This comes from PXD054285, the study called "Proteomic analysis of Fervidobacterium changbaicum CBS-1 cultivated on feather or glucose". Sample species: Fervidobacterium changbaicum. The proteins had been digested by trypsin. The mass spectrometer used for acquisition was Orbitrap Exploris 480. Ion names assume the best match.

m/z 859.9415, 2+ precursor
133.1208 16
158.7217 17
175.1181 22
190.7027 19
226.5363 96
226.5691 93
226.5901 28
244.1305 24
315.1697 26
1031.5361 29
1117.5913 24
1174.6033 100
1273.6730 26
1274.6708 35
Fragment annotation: y1 at 175.1181 | b3 at 244.1305 | b4 at 315.1697 | y11 at 1117.5913 | y12 at 1174.6033 | y13 at 1273.6730 | y13 isotope at 1274.6708
Sequence: SVGAMVGSGGIVAITEDR
Confidence: strong
PTMs: none
Mass error: +0.9 ppm
Share of listed intensity explained: 46%
Residues whose order the peaks leave open: S1-G3, S8-D17